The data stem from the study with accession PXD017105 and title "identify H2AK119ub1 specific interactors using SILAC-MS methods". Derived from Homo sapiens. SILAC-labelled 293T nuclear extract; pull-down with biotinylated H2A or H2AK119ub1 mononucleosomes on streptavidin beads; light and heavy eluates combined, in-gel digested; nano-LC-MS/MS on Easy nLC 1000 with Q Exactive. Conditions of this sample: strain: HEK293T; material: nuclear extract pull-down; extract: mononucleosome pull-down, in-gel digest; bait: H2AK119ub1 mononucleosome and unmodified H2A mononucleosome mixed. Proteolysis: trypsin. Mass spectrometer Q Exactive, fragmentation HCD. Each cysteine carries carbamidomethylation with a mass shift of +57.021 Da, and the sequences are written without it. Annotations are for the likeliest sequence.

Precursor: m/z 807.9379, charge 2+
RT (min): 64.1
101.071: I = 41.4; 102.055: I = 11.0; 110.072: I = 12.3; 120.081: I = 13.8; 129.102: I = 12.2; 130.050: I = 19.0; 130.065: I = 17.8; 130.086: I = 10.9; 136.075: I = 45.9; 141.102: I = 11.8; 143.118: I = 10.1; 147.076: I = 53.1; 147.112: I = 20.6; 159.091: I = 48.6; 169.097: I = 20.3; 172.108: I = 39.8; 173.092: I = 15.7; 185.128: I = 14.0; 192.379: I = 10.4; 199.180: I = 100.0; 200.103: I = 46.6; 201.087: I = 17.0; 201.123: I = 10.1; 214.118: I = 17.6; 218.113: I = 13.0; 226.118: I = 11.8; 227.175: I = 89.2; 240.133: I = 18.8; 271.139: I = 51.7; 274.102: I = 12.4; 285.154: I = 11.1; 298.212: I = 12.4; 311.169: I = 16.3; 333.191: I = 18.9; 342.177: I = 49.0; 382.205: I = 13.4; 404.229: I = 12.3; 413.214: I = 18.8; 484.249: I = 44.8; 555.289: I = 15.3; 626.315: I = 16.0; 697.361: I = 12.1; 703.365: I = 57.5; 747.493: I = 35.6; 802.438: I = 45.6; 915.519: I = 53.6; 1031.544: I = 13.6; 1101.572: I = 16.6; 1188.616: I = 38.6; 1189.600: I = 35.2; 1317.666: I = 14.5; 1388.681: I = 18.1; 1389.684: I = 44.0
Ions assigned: 703.365 -> y6, 802.438 -> y7 +V, 915.519 -> y8 +L, 1101.572 -> y10 +AD, 1188.616 -> y11 +S, 1317.666 -> y12 +E, 1388.681 -> y13 +A, 227.175 -> b2 +LL, 298.212 -> b3 +A, 199.180 -> a2, 274.102 -> internal SAD, 101.071 -> imm. Q, 102.055 -> imm. E
Possible identities:
1. LLAESADLVTELQGR (confidence 0.99)
Monoisotopic mass: 1613.8625 Da | Protein: NAD-dependent protein deacetylase sirtuin-7 (SIRT7, Q9NRC8) | Position in protein: 50-64 | Measured neutral mass: 1613.861 Da | Order taken from the database: A6-D7, T10-R15